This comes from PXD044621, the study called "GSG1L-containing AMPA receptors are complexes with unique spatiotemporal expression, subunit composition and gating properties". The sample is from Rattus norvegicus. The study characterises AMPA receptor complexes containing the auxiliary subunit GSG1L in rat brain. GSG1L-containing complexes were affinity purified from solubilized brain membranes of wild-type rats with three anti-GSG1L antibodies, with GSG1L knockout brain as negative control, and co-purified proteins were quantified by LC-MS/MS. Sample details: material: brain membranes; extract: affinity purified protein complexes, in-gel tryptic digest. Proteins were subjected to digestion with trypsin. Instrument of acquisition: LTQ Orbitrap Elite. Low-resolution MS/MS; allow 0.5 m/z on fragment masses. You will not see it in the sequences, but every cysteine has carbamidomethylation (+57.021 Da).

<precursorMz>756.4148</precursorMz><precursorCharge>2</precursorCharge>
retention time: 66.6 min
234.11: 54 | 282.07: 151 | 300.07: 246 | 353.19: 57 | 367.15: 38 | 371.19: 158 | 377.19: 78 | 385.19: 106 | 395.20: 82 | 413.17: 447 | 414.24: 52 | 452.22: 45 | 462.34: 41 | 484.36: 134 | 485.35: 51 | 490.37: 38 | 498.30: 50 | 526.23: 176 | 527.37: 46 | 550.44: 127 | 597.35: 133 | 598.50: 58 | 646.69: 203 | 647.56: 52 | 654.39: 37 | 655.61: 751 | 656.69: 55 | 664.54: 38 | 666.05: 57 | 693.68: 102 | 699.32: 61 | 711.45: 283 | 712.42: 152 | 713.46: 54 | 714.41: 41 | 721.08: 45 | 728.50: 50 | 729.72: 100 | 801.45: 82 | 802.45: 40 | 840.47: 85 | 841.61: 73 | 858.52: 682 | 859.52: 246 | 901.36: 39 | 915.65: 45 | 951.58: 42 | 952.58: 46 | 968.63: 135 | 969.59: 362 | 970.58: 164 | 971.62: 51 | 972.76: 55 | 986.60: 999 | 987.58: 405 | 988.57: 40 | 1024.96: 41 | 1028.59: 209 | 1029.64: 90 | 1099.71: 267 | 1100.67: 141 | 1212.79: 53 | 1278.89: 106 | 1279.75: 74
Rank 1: [+27.9949]-SSPLIQFNLLHSK - probable
Modified residues: formylation on the N-terminus
Monoisotopic mass: 1510.8144 Da
Precursor mass error: +0.4 ppm
Matched intensity: 81%
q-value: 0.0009
Protein: AP-2 complex subunit alpha-2 (Ap2a2, P18484)
Residues: 516-528
Organism: Rattus norvegicus
Measured neutral mass: 1510.815 Da
Order not fixed by the main ion series: S1-S2, S12-K13
Peak labels: 234.11: y2; 282.07: b3-H2O; 300.07: b3; 353.19: y3-H2O; 371.19: y3; 385.19: a4; 395.20: b4-H2O; 413.17: b4; 414.24: b4 13C; 484.36: y4; 485.35: y4 13C; 498.30: a5; 526.23: b5; 527.37: b5 13C; 550.44: y9++; 597.35: y5; 598.50: y5 13C; 654.39: b6; 655.61: y11++; 711.45: y6; 712.42: y6 13C; 801.45: b7; 802.45: b7 13C; 840.47: y7-H2O; 858.52: y7; 859.52: y7 13C; 968.63: y8-H2O; 969.59: y8-NH3; 970.58: y8-NH3 13C; 986.60: y8; 987.58: y8 13C; 1028.59: b9; 1029.64: b9 13C; 1099.71: y9; 1100.67: y9 13C; 1212.79: y10